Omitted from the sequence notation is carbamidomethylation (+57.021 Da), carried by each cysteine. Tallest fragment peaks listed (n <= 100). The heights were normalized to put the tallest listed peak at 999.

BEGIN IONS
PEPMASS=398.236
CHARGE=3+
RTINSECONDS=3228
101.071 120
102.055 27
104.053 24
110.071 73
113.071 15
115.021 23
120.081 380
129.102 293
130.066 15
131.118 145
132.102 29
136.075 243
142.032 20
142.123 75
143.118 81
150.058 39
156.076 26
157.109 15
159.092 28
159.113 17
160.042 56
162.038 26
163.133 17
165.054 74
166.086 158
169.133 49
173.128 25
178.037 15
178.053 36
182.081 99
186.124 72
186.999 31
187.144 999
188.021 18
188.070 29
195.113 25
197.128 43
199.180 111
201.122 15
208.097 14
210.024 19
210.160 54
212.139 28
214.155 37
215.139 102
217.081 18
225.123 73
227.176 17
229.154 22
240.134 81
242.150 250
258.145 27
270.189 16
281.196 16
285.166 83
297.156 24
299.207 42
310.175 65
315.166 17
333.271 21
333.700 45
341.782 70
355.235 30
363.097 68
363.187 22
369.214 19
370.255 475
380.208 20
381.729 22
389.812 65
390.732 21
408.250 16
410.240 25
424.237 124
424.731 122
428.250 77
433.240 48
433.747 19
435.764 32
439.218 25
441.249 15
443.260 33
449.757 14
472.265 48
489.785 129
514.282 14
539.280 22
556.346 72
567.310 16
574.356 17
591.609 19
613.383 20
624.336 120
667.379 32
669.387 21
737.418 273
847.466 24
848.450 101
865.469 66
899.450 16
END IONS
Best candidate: TIIQLGKEKY (firm, 99%)
Chemical formula: C55H93N13O16
Calculated mass: 1191.6863 Da
Share of listed intensity explained: 43%
Bonds covered: 8 of 9
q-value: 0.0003
Organism: Homo sapiens
Measured neutral mass: 1191.686 Da
Order taken from the database: T1-I2
Ion assignments:
mz,ion
101.071,imm Q
102.055,imm E
136.075,imm Y
182.081,y1+
187.144,a2+
197.128,b2-H2O+
215.139,b2+
297.156,internal GKE-H2O
299.207,internal LGK
310.175,y2+
315.166,internal GKE
355.235,internal IIQ
369.214,y6++
424.237,y7-H2O++
424.731,y7-NH3++
428.250,internal LGKE
433.240,y7++
433.747,b8-NH3++
439.218,y3+
443.260,internal GKEK
489.785,y8++
567.310,y4+
624.336,y5+
737.418,y6+
847.466,y7-H2O+
848.450,y7-NH3+
865.469,y7+

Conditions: Sample source (organism): Homo sapiens. Sample details: material: prefrontal cortex, sarkosyl-insoluble filament extract; clinical group: FTLD-TDP type C; extract: sarkosyl-insoluble, chymotrypsin digest; fraction: 3. enzyme=chymotrypsin. Mass spectrometer Q Exactive Plus, fragmentation HCD.